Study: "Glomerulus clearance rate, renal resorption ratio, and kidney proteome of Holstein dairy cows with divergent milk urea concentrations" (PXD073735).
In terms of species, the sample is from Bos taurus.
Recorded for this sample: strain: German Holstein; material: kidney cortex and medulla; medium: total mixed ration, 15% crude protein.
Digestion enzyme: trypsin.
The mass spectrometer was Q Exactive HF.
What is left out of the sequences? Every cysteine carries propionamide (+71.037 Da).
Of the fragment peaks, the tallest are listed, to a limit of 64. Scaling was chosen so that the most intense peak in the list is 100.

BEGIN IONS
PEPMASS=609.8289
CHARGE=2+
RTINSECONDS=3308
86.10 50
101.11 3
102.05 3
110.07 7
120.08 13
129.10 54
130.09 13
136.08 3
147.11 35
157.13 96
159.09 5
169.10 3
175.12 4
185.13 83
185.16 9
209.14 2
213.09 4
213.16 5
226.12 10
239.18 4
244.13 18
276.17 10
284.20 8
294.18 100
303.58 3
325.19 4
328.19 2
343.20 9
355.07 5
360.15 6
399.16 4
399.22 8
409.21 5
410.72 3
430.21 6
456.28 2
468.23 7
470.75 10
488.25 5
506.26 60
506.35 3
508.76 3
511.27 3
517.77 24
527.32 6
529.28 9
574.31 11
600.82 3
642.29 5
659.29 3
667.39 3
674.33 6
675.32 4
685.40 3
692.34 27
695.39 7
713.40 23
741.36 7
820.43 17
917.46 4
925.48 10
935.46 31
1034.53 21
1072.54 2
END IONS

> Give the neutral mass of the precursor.
The m/z less the proton mass (1.00728), all multiplied by 2, is 1217.643 Da.

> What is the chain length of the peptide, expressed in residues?
It contains 10 residues.

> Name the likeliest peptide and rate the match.
ALVDKWPDFK [very strong, 99%]

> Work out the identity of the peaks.
86.10	immonium L/I
101.11	immonium K
120.08	immonium F
129.10	y1-H2O
130.09	y1-NH3
147.11	y1
157.13	a2
159.09	immonium W
185.13	b2
185.16	int. LV-CO
213.09	int. PD
213.16	int. LV
244.13	int. DK
276.17	y2-H2O
284.20	b3
294.18	y2
328.19	int. LVD
343.20	int. VDK
360.15	int. PDF
399.16	int. WPD
399.22	b4
409.21	y3
410.72	y6 2+
430.21	int. DKW
456.28	int. LVDK
468.23	y7 2+
488.25	y4-H2O
506.26	y4
508.76	y8-H2O 2+
517.77	y8 2+
527.32	b5
529.28	int. VDKW
574.31	y9 2+
600.82	precursor-H2O 2+
674.33	y5-H2O
675.32	y5-NH3
685.40	a6
692.34	y5
695.39	b6-H2O
713.40	b6
820.43	y6
917.46	y7-H2O
925.48	b8
935.46	y7
1034.53	y8
1072.54	b9

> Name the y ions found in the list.
y1, y2, y3, y4, y5, y6, y7, y8 and y9.